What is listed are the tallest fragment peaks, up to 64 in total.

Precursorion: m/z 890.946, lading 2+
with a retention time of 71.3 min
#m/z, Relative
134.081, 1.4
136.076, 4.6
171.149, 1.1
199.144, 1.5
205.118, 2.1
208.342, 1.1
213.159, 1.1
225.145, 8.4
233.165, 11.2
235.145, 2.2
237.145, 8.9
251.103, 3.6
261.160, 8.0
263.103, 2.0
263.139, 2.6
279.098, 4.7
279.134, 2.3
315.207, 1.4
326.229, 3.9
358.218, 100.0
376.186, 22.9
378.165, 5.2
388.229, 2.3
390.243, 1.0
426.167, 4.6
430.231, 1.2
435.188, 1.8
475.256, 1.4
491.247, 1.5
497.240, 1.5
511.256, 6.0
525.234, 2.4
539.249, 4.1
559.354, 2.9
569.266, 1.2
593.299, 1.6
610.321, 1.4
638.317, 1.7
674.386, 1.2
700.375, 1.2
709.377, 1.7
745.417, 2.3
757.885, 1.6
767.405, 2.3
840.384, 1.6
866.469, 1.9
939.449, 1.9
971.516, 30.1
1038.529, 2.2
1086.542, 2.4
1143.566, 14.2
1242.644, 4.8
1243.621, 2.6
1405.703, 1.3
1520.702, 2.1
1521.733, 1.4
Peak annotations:
m/z 205.118: y2
m/z 559.354: y5
m/z 674.386: y6
m/z 745.417: y7
m/z 971.516: y9
m/z 1086.542: y10
m/z 1143.566: y11
m/z 1242.644: y12
m/z 1405.703: y13
m/z 261.160: b2
m/z 376.186: b3
m/z 539.249: b4
m/z 638.317: b5
m/z 233.165: a2
m/z 511.256: a4
m/z 610.321: a5
m/z 378.165: int. DYV
m/z 426.167: int. FDY
m/z 435.188: int. DYVG
m/z 525.234: int. FDYV
m/z 569.266: int. PEADR
m/z 136.076: imm. Y
Peptide matches:
1) LFDYVGDPEADRVVVS (firm, 99%)
Modified residues: none | Calculated mass: 1779.8679 Da | Intensity explained: 44% | Bonds covered: 10 of 15 | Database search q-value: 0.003 | Protein: Pyruvate:ferredoxin oxidoreductase (DFE_3289, A0A2Z6B3I9) | Residues: 260-275 | Precursor neutral mass: 1779.877 Da | Specificity: one end was not made by the enzyme | Stretches of unproven order: L1-F2, P8-E9, R12-V14, V15-S16

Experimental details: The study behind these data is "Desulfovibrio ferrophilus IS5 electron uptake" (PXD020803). Taxon: Desulfovibrio ferrophilus. The digesting enzyme was trypsin. MS/MS acquired on Q Exactive HF.